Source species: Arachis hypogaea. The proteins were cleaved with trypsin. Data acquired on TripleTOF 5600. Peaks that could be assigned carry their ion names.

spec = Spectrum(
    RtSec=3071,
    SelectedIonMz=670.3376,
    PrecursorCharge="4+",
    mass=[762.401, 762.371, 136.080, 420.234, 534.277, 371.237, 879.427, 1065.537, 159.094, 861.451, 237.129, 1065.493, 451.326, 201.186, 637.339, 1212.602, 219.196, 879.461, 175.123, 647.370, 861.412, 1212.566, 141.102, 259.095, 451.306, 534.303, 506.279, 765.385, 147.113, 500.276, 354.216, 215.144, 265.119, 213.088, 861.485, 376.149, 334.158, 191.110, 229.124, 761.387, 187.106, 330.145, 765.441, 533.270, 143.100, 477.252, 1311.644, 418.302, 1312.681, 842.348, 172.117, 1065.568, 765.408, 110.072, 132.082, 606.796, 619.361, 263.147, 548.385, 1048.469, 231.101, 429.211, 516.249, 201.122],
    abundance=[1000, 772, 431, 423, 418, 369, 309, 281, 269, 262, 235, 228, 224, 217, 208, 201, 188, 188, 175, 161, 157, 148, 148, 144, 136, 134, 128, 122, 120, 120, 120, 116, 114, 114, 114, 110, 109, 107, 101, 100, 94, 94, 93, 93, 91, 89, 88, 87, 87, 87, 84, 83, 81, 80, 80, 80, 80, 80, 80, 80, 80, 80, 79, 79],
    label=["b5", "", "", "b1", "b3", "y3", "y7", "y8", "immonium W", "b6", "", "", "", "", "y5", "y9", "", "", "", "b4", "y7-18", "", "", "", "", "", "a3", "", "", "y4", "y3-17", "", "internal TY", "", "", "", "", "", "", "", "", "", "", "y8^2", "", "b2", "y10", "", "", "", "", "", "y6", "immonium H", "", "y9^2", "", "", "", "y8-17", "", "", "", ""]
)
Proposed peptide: (itraq8)-DGGLDVIETYVFWNQHEPVR
Conf.: 0.99
Elemental formula: C115[13C]7H180N31[15N]O36 | Precursor mass error: -8.6 ppm | Observed mass: 2677.321 Da | Order not fixed by the main ion series: I7-Y10, P18-R20